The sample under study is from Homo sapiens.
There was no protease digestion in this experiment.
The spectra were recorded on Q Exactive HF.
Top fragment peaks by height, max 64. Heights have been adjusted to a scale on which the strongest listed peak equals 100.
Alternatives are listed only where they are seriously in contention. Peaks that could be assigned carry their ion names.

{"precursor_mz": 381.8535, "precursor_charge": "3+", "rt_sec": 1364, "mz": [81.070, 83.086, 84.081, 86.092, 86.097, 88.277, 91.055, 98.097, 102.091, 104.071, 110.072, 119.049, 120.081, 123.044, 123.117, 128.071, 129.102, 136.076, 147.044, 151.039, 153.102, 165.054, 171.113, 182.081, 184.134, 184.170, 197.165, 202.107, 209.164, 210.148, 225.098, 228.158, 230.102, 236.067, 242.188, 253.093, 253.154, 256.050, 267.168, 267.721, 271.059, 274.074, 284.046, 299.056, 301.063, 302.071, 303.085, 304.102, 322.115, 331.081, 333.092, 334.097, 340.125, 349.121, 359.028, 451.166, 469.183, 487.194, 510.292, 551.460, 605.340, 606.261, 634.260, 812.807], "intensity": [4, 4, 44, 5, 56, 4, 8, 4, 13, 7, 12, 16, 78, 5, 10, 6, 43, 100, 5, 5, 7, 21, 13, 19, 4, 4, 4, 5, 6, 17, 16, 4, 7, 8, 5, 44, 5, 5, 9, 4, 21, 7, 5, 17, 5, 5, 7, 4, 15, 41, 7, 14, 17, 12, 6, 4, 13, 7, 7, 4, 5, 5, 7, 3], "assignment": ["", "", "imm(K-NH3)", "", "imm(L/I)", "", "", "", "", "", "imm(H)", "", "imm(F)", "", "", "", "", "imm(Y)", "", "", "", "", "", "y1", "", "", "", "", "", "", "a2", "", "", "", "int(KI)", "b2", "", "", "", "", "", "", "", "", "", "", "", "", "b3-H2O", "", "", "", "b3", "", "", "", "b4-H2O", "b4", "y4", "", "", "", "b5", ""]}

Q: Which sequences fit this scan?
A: DHSFFKISY
Certainty: 98%

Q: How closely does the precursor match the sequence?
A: Expected m/z 381.8538; deviation -0.9 ppm.